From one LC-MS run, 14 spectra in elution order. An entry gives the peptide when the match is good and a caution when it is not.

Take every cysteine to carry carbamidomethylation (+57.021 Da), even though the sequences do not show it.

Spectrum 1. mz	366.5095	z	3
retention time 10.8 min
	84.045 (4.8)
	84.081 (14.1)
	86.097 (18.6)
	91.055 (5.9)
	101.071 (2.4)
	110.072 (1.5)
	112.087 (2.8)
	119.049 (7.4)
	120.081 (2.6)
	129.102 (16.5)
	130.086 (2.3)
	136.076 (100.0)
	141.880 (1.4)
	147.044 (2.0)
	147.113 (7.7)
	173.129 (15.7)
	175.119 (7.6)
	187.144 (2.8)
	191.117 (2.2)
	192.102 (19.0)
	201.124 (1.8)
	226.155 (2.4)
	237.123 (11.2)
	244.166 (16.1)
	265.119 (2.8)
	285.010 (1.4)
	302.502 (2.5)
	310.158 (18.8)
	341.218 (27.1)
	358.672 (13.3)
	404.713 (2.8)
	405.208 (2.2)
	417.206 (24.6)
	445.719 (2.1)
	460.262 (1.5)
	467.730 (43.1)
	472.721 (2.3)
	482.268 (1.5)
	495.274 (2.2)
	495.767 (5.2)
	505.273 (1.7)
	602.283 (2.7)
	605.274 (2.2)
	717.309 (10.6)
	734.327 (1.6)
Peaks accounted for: 175.119: y1 +R, 310.158: y4++ +QCR, 417.206: y6++ +VN[+0.9840], 467.730: y7++ +T, 265.119: b2 +YT, 602.283: y4-NH3, 717.309: y5-NH3, 237.123: a2, 173.129: internal TV-CO, 201.124: internal TV, 84.045: imm. Q-NH3, 101.071: imm. Q, 112.087: imm. R-NH3, 136.076: imm. Y
Best candidate: YTVN[+0.9840]QCRR
Est. probability: 95%
Next best: nothing close
Modified residues: deamidation on N4 | Precursor error: -1.6 ppm | Share of listed intensity explained: 56% | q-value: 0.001

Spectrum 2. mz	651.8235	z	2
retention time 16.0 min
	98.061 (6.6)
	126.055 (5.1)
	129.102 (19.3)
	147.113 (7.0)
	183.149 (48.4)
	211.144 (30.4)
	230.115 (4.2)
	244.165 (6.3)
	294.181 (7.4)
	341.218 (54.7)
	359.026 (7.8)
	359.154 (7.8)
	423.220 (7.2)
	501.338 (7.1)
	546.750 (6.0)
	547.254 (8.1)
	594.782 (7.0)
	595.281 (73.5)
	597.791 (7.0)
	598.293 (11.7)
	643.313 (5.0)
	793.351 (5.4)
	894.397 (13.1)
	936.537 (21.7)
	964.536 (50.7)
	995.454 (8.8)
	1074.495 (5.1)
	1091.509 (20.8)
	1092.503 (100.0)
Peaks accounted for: 147.113: y1 +K, 793.351: y6, 894.397: y7 +T, 995.454: y8 +T, 1092.503: y9 +P, 546.750: y9++, 595.281: y10++ +P, 211.144: b2 +LP, 129.102: y1-H2O, 1074.495: y9-H2O, 183.149: a2, 643.313: p-NH3++, 547.254: y9++ M+1
Best candidate: LPPTTTCQQQ[+0.9840]K
Est. probability: 35%
Next best: LPPTTTCQ[+0.9840]QQK 30%; LPPTTTCQQ[+0.9840]QK 30%
Localization is not certain.

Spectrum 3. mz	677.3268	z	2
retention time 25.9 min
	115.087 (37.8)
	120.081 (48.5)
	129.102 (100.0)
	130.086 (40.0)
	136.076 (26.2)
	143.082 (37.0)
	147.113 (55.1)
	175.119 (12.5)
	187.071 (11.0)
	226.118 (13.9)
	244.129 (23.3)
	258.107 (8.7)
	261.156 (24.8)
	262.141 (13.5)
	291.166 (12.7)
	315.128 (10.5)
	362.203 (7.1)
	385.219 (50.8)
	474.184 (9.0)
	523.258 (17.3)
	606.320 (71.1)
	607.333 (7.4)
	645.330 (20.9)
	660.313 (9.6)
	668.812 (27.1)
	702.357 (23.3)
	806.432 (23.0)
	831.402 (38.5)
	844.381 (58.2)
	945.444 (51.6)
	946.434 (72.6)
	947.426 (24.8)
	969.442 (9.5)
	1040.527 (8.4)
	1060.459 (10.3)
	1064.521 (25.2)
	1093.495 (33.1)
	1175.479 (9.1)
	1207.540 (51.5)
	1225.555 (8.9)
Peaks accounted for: 147.113: y1 +K, 261.156: y2 +N, 969.442: y8, 385.219: b3 +RVE, 645.330: b5 +PY, 702.357: b6 +G, 831.402: b7 +E, 946.434: b8 +N[+0.9840], 1093.495: b9 +F, 1207.540: b10 +N, 129.102: y1-H2O, 130.086: y1-NH3, 244.129: y2-NH3, 668.812: p-NH3++, 187.071: internal GE, 120.081: imm. F, 136.076: imm. Y
Best candidate: RVEPYGEN[+0.9840]FNK
Est. probability: 60%
Next best: RVEPYGENFN[+0.9840]K 25%
Localization is not certain.

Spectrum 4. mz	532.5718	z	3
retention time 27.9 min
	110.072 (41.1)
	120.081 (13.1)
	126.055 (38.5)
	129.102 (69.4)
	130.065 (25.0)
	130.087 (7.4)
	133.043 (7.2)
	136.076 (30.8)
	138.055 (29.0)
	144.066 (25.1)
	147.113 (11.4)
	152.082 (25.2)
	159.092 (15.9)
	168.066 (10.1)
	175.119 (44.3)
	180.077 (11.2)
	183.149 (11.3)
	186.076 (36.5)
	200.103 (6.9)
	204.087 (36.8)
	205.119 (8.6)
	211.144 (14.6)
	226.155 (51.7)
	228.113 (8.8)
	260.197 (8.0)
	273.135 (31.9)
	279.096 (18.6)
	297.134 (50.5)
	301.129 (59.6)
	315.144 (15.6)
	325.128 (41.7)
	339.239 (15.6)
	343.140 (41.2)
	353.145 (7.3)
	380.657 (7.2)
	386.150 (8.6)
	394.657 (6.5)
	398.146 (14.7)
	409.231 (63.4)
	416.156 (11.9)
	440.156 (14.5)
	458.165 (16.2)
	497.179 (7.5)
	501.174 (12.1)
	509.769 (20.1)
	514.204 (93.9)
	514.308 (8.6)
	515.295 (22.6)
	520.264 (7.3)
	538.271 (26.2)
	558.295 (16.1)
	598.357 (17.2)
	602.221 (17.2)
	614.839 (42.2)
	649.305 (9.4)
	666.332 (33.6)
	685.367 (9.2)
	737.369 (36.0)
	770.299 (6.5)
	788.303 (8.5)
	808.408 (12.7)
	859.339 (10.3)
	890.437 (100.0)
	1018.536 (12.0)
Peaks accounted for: 175.119: y1 +R, 409.231: y3 +PH, 205.119: y3++, 538.271: y4 +E, 666.332: y5 +Q, 737.369: y6 +A, 808.408: y7 +A, 602.221: b5, 788.303: b6 +W, 859.339: b7 +A, 520.264: y4-H2O, 649.305: y5-NH3, 770.299: b6-H2O, 386.150: internal PCQ, 501.174: internal PCQD, 110.072: imm. H, 133.043: imm. C(cam), 159.092: imm. W
Best candidate: TPCQDWAAQEPHR
Est. probability: 99%
Next best: nothing close
Modified residues: only the fixed ones | Precursor error: -0.7 ppm | Share of listed intensity explained: 24% | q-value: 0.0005

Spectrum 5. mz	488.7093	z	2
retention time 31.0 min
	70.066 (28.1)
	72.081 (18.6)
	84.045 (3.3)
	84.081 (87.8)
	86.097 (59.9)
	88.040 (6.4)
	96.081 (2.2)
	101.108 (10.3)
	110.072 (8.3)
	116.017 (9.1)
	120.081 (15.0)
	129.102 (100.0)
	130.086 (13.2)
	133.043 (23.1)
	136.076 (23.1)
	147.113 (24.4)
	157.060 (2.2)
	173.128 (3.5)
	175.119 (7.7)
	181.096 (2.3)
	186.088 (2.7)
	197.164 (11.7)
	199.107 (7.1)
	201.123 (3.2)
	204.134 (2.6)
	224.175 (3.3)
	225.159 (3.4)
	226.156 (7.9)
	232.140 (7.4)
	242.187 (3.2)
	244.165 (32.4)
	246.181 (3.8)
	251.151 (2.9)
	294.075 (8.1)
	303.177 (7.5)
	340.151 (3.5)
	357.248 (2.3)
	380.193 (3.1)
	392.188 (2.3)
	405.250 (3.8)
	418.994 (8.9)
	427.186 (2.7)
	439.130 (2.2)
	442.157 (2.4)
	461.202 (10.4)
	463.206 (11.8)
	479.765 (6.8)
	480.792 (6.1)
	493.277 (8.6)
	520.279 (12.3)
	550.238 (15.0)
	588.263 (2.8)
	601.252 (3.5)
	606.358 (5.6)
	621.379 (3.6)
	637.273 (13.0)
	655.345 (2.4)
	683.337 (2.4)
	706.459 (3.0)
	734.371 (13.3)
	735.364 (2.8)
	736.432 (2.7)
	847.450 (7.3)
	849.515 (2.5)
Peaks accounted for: 294.075: y2 +CD, 242.187: b2 +KL, 405.250: b3 +Y, 520.279: b4 +D, 683.337: b5 +Y, 439.130: y3-H2O, 224.175: b2-H2O, 225.159: b2-NH3, 101.108: a1, 655.345: a5, 84.081: imm. K-NH3, 86.097: imm. L/I, 88.040: imm. D, 133.043: imm. C(cam), 136.076: imm. Y
Best candidate: KLYDYCD
Est. probability: 50%
Next best: nothing close

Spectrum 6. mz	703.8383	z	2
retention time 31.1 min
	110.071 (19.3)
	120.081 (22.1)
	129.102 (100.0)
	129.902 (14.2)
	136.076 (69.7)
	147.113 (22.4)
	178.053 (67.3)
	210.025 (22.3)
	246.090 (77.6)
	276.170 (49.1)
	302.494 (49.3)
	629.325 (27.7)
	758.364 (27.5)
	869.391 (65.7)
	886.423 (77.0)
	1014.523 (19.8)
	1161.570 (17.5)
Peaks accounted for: 147.113: y1 +K, 629.325: y6, 758.364: y7 +E, 886.423: y8 +Q, 1014.523: y9 +K, 1161.570: y10 +F, 246.090: b2 +MN, 129.102: y1-H2O, 869.391: y8-NH3, 276.170: internal FK, 120.081: imm. F
Best candidate: MNFKQELN[-17.0265]GNTK
Est. probability: 35%
Next best: MNFKQELNGN[-17.0265]TK 35%
Localization is not certain.

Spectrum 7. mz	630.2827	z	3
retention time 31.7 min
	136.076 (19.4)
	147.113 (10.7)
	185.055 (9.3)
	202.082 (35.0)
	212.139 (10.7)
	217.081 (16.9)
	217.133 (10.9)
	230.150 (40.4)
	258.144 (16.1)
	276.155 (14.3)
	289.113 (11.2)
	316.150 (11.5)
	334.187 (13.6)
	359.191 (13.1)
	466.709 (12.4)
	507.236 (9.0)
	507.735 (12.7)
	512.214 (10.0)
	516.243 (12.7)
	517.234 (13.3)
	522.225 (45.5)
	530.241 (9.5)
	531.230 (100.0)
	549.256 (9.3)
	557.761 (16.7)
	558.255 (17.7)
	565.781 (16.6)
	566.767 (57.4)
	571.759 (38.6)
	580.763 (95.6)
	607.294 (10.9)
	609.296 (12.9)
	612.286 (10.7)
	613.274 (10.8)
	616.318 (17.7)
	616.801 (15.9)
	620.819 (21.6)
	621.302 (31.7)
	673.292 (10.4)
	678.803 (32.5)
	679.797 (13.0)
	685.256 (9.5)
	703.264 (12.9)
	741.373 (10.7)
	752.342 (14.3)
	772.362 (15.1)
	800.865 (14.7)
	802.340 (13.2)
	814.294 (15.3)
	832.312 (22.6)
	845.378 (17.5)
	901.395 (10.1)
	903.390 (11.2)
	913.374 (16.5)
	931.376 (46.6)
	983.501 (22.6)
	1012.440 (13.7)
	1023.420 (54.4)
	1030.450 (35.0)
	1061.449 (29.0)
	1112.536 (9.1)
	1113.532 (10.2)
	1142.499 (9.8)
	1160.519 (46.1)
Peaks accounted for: 147.113: y1 +K, 1023.420: y9, 512.214: y9++, 678.803: y12++ +PVH, 752.342: y13++ +F, 800.865: y14++ +P, 901.395: y16++ +NS, 202.082: b2 +SN, 289.113: b3 +S, 230.150: y2-H2O, 185.055: b2-NH3
Best candidate: SNSPFPVHPGTAECCTK
Est. probability: 90%
Next best: nothing close
Modified residues: only the fixed ones | Precursor error: +1.0 ppm | Share of listed intensity explained: 18% | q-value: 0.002

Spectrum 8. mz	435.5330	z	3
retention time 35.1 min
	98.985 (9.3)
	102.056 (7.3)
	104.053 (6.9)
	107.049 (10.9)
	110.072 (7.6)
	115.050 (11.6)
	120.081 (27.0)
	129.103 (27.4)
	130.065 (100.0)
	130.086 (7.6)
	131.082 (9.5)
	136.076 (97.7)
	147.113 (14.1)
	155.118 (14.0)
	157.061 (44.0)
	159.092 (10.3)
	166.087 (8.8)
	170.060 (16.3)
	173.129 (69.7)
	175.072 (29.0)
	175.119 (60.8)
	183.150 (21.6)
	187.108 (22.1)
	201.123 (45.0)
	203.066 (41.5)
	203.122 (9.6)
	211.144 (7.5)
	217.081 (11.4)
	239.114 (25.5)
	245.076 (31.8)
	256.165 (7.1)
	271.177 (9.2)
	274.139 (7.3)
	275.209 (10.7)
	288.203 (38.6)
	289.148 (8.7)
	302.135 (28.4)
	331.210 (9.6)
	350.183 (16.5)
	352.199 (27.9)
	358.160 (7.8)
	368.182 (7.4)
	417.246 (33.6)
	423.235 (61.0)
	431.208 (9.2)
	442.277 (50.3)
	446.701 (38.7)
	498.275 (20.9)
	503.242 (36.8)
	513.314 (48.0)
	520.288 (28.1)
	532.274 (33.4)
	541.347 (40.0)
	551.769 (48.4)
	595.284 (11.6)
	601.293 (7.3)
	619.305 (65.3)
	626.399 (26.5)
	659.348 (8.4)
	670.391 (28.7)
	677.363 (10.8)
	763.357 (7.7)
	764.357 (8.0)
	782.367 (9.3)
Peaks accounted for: -
Best candidate: no peptide assigned

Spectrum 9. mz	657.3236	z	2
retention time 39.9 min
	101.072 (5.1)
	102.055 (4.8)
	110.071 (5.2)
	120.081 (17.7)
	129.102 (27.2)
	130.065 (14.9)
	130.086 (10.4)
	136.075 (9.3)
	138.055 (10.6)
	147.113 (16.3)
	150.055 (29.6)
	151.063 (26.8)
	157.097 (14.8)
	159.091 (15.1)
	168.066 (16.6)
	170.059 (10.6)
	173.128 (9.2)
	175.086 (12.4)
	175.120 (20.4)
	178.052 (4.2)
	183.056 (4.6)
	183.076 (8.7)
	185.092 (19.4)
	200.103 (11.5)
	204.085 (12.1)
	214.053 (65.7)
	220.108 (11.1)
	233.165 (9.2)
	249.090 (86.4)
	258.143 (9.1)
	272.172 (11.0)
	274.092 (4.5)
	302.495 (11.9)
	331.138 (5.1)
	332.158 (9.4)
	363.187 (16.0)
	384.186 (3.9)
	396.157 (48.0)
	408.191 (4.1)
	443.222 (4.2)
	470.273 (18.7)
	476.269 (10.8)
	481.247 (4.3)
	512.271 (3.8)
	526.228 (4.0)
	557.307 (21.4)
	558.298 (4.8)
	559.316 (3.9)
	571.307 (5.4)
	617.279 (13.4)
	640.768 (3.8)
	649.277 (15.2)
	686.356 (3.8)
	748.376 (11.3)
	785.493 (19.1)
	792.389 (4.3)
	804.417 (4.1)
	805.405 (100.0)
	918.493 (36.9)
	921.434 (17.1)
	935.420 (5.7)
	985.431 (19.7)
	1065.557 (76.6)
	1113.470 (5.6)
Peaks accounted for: 147.113: y1 +K, 363.187: y3 +SQ[+0.9840], 476.269: y4 +L, 748.376: y7 +GSQ, 805.405: y8 +G, 918.493: y9 +I, 1065.557: y10 +F, 249.090: b2 +TM[+15.9949], 396.157: b3 +F, 129.102: y1-H2O, 130.086: y1-NH3, 258.143: y2-H2O, 185.092: b2-CH4SO, 332.158: b3-CH4SO, 101.072: imm. Q, 120.081: imm. F
Best candidate: TM[+15.9949]FIGGSQLSQ[+0.9840]K
Est. probability: 98%
Next best: nothing close
Modified residues: oxidation on M2 and deamidation on Q11 | Precursor error: -0.5 ppm | Share of listed intensity explained: 48% | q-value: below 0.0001

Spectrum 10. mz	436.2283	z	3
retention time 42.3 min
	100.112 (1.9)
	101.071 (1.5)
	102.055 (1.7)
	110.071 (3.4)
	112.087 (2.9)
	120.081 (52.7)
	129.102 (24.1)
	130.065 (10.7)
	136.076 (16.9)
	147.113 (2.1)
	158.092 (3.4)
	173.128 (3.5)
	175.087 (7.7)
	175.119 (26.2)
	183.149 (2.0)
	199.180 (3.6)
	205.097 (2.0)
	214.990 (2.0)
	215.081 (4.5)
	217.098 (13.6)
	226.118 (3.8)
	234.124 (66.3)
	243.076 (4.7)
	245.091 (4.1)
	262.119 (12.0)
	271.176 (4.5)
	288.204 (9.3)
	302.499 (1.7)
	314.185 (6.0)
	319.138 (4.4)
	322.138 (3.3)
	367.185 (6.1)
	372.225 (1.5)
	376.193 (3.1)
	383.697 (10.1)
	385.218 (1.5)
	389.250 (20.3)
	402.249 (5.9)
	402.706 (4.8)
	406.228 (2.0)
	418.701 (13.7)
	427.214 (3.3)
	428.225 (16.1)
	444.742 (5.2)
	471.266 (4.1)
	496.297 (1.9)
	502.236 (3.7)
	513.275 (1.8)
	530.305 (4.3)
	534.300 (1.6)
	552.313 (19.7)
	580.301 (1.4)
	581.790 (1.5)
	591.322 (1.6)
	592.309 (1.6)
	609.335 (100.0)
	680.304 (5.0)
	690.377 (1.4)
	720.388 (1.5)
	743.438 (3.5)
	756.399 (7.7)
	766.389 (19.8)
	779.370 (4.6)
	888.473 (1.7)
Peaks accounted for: -
Best candidate: no reliable match

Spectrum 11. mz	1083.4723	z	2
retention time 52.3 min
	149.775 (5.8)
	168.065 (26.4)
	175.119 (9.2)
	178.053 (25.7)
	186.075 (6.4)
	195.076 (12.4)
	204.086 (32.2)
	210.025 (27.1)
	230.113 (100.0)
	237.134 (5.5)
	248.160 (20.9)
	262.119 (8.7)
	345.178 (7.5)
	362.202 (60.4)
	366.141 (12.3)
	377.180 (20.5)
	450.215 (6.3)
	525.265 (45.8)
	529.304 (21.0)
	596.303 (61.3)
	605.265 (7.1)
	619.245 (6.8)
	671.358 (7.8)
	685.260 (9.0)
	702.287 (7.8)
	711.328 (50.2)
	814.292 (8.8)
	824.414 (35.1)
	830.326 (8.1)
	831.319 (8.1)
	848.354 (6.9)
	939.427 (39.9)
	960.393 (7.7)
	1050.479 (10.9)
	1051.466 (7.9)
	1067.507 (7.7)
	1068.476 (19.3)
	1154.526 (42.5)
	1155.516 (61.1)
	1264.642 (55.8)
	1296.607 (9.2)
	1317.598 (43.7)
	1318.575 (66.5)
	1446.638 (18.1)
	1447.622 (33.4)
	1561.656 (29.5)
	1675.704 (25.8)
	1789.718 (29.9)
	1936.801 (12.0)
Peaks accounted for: 248.160: y2 +TK, 362.202: y3 +N, 525.265: y4 +Y, 596.303: y5 +A, 711.328: y6 +D, 824.414: y7 +L, 939.427: y8 +D, 1068.476: y9 +Q[+0.9840], 1155.516: y10 +S, 1318.575: y11 +Y, 1447.622: y12 +E, 1561.656: y13 +N, 1675.704: y14 +N, 1789.718: y15 +N, 1936.801: y16 +F, 230.113: b2 +TQ, 377.180: b3 +F, 605.265: b5 +NN, 848.354: b7 +NE, 345.178: y3-NH3, 1050.479: y9-H2O, 1051.466: y9-NH3, 960.393: y16-NH3++, 702.287: b6-NH3, 831.319: b7-NH3, 262.119: internal FN
Best candidate: TQFNNNEYSQ[+0.9840]DLDAYNTK
Est. probability: 95%
Next best: nothing close
Modified residues: deamidation on Q10 | Precursor error: +5.3 ppm | Share of listed intensity explained: 66% | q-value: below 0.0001

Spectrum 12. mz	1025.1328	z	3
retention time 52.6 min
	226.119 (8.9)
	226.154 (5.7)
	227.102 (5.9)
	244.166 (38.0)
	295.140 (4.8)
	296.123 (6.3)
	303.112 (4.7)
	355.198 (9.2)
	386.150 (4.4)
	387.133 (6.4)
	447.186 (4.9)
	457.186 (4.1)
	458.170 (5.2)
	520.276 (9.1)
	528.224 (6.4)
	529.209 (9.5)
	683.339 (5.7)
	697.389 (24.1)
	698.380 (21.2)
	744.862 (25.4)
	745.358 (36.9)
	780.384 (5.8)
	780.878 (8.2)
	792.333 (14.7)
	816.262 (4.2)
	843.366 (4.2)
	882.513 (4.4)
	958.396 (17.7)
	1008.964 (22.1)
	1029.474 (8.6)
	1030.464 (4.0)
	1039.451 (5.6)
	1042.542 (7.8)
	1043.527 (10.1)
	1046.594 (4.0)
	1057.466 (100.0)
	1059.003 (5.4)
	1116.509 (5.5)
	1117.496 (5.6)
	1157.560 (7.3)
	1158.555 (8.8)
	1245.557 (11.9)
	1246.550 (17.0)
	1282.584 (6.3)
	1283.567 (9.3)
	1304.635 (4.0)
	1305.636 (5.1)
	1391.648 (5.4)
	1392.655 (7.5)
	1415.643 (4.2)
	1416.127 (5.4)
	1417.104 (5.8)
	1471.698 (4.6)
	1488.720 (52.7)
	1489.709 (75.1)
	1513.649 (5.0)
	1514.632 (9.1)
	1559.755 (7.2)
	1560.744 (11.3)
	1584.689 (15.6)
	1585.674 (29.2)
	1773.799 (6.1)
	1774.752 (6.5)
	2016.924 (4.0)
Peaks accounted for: 244.166: y2 +PK, 697.389: y6, 882.513: y8 +GK, 1042.542: y9 +C, 1157.560: y10 +D, 1304.635: y11 +F, 1391.648: y12 +S, 1488.720: y13 +P, 744.862: y13++, 1559.755: y14 +A, 780.384: y14++, 2016.924: y18, 1008.964: y18++, 520.276: b4, 683.339: b5 +Y, 843.366: b6 +C, 958.396: b7 +D, 1057.466: b8 +V, 1283.567: b10 +PQ[+0.9840], 1514.632: b12 +CA, 1585.674: b13 +A, 226.154: y2-H2O, 355.198: y3-H2O, 1471.698: y13-NH3, 1773.799: y16-NH3, 1039.451: b8-H2O, 1029.474: a8, 226.119: internal PQ, 227.102: internal PQ[+0.9840], 303.112: internal CAA, 387.133: internal PQ[+0.9840]C, 447.186: internal PSFD, 458.170: internal PQ[+0.9840]CA, 529.209: internal PQ[+0.9840]CAA, 745.358: y13++ M+1, 1158.555: y10 M+1, 1305.636: y11 M+1, 1392.655: y12 M+1
Best candidate: KLYDYCDVPQ[+0.9840]CAAPSFDCGKPQVEPK
Est. probability: 75%
Next best: KLYDYCDVPQCAAPSFDCGKPQVEPK selected as M+1 15%
Deamidation and a 13C precursor both add about 1 Da.

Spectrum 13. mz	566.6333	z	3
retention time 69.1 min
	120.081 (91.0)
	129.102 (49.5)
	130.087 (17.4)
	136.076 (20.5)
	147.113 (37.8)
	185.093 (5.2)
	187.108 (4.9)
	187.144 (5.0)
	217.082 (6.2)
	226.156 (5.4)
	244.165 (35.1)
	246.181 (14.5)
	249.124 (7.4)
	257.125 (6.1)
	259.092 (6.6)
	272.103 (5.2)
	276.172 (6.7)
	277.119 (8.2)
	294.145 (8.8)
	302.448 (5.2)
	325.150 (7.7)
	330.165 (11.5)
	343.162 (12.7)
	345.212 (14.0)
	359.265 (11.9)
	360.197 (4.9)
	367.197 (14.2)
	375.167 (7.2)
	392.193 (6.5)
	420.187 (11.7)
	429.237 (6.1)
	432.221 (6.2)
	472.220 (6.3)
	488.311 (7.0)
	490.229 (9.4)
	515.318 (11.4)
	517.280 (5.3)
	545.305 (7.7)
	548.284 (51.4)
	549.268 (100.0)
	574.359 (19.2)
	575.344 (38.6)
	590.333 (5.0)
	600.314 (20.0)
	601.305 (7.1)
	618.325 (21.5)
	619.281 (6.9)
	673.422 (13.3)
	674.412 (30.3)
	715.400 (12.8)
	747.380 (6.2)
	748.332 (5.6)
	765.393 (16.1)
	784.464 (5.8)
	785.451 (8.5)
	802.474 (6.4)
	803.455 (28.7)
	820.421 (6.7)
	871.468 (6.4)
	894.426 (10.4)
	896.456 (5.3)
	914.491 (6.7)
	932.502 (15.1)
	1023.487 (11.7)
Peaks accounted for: 257.125: y2 +HT, 420.187: y3 +Y, 618.325: y5 +VV, 747.380: y6 +E, 894.426: y7 +F, 1023.487: y8 +E, 600.314: y5-H2O, 120.081: imm. F, 136.076: imm. Y
Best candidate: ISYVLVEFEVVYHT
Est. probability: 65%
Next best: RESRIQSYSPQAFK selected as M+1 10%
Another sequence also explains some of the peaks.

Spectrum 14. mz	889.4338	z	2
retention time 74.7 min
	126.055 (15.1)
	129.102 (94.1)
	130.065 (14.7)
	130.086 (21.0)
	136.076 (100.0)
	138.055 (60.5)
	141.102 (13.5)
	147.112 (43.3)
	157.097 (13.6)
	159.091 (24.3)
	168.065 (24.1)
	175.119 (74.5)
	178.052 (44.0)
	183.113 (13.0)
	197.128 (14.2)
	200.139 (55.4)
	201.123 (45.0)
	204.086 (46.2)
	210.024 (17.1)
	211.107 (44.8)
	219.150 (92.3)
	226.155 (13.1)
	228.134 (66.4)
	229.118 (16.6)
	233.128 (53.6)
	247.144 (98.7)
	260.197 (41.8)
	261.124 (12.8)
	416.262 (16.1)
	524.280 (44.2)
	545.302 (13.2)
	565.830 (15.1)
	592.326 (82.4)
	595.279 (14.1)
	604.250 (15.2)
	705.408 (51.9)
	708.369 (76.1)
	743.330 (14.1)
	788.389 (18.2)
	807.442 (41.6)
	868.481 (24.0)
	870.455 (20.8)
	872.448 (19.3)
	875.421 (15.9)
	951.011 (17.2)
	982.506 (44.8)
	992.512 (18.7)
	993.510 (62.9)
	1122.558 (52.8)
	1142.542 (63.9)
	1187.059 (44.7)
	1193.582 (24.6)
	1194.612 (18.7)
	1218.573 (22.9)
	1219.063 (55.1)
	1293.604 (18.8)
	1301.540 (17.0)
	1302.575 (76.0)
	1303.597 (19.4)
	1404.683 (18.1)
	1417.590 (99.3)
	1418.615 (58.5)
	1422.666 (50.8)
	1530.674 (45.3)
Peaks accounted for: 175.119: y1 +R, 416.262: y4 +GAI, 545.302: y5 +Q[+0.9840], 708.369: y6 +Y, 807.442: y7 +V, 993.510: y8 +W, 1122.558: y9 +E, 1193.582: y10 +A, 1422.666: y12 +N[+0.9840]N, 228.134: b2 +NL, 211.107: b2-NH3, 200.139: a2, 136.076: imm. Y, 159.091: imm. W
Best candidate: NLQN[+0.9840]NAEWVYQ[+0.9840]GAIR
Est. probability: 70%
Next best: NLQNN[+0.9840]AEWVYQ[+0.9840]GAIR 25%
Localization is not certain.

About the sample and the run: The sample material stems from Homo sapiens. Recorded for this sample: material: depleted plasma; treatment: adalimumab; clinical group: axial spondyloarthritis, non-responder. The protein sample was treated with trypsin for digestion. The data come from Q Exactive HF.